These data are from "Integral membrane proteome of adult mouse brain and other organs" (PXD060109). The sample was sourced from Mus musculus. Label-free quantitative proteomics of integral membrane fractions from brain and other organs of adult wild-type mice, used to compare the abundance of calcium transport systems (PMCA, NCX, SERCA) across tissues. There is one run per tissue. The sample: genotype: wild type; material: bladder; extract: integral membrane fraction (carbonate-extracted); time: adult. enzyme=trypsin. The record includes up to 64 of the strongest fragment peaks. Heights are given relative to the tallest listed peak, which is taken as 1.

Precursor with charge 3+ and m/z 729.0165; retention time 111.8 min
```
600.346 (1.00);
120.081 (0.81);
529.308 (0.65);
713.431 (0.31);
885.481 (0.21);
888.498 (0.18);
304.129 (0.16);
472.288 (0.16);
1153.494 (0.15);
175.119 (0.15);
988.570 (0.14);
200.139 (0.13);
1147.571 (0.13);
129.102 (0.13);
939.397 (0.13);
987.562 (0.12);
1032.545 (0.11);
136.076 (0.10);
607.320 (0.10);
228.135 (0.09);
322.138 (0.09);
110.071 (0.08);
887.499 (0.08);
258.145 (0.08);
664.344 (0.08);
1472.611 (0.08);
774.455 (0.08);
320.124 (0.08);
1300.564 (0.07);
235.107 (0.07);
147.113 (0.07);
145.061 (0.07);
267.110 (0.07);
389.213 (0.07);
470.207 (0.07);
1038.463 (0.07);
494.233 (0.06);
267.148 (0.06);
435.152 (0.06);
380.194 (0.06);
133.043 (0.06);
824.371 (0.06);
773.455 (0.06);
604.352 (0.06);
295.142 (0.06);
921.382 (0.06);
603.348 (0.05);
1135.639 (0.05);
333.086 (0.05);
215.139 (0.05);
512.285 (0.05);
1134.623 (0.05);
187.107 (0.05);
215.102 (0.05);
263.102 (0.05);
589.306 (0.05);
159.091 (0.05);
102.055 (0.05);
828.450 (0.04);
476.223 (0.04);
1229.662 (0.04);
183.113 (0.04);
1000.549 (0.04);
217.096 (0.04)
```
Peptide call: EHINLGC[Carbamidomethyl]DVDFD[Carbamidomethyl]IAGPSIR, 90%
Mods: carbamidomethylation on C7 and carbamidomethylation on D12 | Elemental formula: C93H145N27O32S | Calculated mass: 2184.0270 Da | Error: +0.3 ppm | Explained intensity: 71% | Bonds covered: 15 of 18 | Protein's organism: Mus musculus | Precursor neutral mass: 2184.028 Da | Order not shown by the fragments: E1-H2, P16-I18
Peak labels: 175.12 -> y1; 472.29 -> y4; 529.31 -> y5; 600.35 -> y6; 713.43 -> y7; 885.48 -> y8; 1032.55 -> y9; 1147.57 -> y10; 267.11 -> b2; 380.19 -> b3; 494.23 -> b4; 607.32 -> b5; 664.34 -> b6; 824.37 -> b7; 939.40 -> b8; 470.21 -> b8++; 1038.46 -> b9; 1153.49 -> b10; 1300.56 -> b11; 1472.61 -> b12; 228.14 -> y4-NH3++; 512.29 -> y5-NH3; 476.22 -> b4-H2O; 589.31 -> b5-H2O; 921.38 -> b8-H2O; 102.06 -> a1; 187.11 -> int(DV-CO); 215.10 -> int(DV); 235.11 -> int(DF-CO); 263.10 -> int(DF); 320.12 -> int(FD[Carbamidomethyl]); 333.09 -> int(GC[Carbamidomethyl]D); 435.15 -> int(DFD[Carbamidomethyl]); 110.07 -> immonium H; 120.08 -> immonium F; 133.04 -> immonium C(cam)